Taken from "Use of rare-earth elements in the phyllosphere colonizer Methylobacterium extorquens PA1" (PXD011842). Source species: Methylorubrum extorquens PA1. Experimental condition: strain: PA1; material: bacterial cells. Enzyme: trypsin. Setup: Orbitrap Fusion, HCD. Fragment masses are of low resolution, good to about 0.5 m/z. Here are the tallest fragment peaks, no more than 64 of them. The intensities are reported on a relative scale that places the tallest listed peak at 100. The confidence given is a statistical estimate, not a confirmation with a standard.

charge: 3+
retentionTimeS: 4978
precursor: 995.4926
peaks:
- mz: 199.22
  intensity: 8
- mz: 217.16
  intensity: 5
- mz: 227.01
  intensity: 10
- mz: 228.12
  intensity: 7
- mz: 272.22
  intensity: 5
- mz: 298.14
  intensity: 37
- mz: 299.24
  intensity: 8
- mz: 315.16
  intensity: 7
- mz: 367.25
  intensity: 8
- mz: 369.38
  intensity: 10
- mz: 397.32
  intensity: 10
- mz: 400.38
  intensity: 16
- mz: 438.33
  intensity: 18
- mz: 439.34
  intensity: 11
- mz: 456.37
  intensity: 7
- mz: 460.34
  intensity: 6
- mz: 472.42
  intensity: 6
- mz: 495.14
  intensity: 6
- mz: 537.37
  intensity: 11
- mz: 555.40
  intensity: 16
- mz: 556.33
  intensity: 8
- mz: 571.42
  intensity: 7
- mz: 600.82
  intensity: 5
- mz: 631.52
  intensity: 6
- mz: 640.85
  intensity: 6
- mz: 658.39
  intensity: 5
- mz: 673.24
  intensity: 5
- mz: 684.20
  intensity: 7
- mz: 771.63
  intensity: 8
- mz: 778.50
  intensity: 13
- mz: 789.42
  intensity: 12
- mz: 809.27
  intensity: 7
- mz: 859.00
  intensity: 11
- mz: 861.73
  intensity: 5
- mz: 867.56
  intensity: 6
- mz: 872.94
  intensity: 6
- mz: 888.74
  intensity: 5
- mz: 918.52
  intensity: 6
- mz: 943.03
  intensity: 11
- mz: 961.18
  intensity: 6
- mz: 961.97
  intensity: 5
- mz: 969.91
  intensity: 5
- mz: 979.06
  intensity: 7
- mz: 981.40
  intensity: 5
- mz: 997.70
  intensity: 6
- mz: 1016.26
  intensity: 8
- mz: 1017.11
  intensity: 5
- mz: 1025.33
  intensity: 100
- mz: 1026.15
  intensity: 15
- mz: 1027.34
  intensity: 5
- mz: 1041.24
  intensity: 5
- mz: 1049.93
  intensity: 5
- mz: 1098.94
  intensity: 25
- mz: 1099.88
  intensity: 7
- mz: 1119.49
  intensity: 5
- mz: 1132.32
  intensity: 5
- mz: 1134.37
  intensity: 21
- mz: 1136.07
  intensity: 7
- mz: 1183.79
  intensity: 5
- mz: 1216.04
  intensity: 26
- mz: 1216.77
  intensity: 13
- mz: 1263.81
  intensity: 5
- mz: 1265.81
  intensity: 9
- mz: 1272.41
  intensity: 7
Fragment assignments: [(400.38, "y4"), (778.50, "y8"), (1263.81, "y12"), (1025.33, "y20^2+"), (1098.94, "y21^2+ +F"), (1134.37, "y22^2+ +A"), (1216.04, "y23^2+ +Y"), (943.03, "y27^3+"), (456.37, "b5"), (555.40, "b6 +V"), (789.42, "b8 +YA"), (367.25, "b4-H2O"), (438.33, "b5-H2O"), (537.37, "b6-H2O"), (556.33, "b6 13C")]
Best candidate: SAPEAVYAFPGATC(cam)ISVNEEIAHGIPGAR, 0.90
Elemental formula: C131H202N36O42S | Mass error: +2.1 ppm | Matched intensity: 45% | Source protein: Methionine aminopeptidase (map, A0A1P8QJ26) | Location: 54-82 | Precursor neutral mass: 2983.456 Da | Residues whose order the peaks leave open: S1-A2, P3-A5, P10-V17, N18-I21, A22-I25, P26-R29